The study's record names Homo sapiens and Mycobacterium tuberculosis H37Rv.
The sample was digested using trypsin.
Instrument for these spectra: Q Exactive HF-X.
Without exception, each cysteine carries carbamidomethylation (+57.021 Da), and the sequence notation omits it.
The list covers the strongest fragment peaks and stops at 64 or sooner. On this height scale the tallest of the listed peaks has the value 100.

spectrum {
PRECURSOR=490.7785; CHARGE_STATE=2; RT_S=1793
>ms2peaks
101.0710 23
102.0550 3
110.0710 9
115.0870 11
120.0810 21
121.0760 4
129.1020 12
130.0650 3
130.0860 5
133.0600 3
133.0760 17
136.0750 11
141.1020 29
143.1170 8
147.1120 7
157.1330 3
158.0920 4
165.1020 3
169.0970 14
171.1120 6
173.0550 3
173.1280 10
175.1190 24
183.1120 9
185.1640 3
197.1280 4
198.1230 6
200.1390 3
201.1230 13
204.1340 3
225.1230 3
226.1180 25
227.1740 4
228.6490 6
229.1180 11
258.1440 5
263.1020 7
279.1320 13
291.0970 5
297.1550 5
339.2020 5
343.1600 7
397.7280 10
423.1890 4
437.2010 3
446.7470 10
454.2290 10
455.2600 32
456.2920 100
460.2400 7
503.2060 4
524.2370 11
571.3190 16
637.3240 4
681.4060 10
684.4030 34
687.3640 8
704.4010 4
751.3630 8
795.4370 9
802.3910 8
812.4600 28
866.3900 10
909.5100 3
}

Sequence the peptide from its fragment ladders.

The precursor at m/z 490.7785, charge 2+, has a neutral mass of 979.542 Da.

y ions read from the C-terminal end; the starting point is water plus a proton (19.018):
y1 175.1190: +156.1012 = R
y 456.2920: +281.1730 = an unassigned stretch
y 571.3190: +115.0270 = D
y 684.4030: +113.0840 = L/I
y 812.4600: +128.0570 = Q
y 909.5100: +97.0500 = P
From the last y ion up to MH+: 71.04 = A

b series, reading in from the N-terminus, initial value a proton (1.007):
b2 169.0970: +168.0897 = a gap consistent with A + P
b3 297.1550: +128.0580 = Q

Partial sequence: APQLD[gap 281.1730]R. L is written for L/I.

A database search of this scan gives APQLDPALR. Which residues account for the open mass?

Gap 281.1730 -> PAL (281.174)
Total: 979.545 Da calculated, 979.542 Da from the precursor.

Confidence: 99%
Marked peaks:
  175.1190 y1
  456.2920 y4
  228.6490 y4^2+
  571.3190 y5
  684.4030 y6
  812.4600 y7
  909.5100 y8
  455.2600 y8^2+
  169.0970 b2
  297.1550 b3
  158.0920 y1-17
  795.4370 y7-17
  397.7280 y7-18^2+
  446.7470 y8-17^2+
  141.1020 a2
  198.1230 internal PQ-28
  201.1230 internal LD-28
  226.1180 internal PQ
  229.1180 internal LD
  339.2020 internal PQL
  454.2290 internal PQLD
  101.0710 immonium Q